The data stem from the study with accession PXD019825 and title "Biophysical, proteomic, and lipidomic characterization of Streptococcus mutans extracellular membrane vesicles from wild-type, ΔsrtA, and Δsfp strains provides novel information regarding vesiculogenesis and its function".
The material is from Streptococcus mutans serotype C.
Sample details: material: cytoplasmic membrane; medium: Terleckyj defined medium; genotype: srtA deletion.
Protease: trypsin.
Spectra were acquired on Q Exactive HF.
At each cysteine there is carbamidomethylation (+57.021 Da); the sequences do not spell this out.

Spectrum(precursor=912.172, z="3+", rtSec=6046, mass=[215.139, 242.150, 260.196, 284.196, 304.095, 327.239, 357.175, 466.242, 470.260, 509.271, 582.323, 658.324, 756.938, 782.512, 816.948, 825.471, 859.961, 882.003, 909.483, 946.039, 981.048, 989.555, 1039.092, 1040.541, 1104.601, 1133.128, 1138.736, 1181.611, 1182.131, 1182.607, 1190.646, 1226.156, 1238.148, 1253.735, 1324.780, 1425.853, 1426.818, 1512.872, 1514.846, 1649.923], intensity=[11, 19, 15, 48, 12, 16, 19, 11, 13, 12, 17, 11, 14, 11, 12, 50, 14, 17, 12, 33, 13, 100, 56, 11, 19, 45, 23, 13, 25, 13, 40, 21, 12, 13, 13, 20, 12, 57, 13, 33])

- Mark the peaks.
  * 260.20 = y2 +IK
* 782.51 = y7
* 1138.74 = y10 +TVR
* 1253.74 = y11 +D
* 1324.78 = y12 +A
* 1425.85 = y13 +T
* 1512.87 = y14 +S
* 756.94 = y14++
* 1649.92 = y15 +H
* 825.47 = y15++
* 882.00 = y16++ +I
* 946.04 = y18++ +GA
* 989.56 = y19++ +S
* 1039.09 = y20++ +V
* 1104.60 = y21++ +M
* 1133.13 = y22++ +G
* 1190.65 = y23++ +D
* 1226.16 = y24++ +A
* 284.20 = b3 +LGL
* 470.26 = b5 +AD
* 658.32 = b7 +GM
* 1181.61 = b24++
* 1238.15 = b25++ +I
* 816.95 = y15-NH3++
* 981.05 = y19-NH3++
* 1182.13 = y23-NH3++
* 509.27 = b6-H2O
* 242.15 = internal LQ
* 304.10 = internal DGM
* 357.18 = internal GLAD

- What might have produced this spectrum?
  LGLADGMVSGAIHSTADTVRPALQIIK
ID confidence: very strong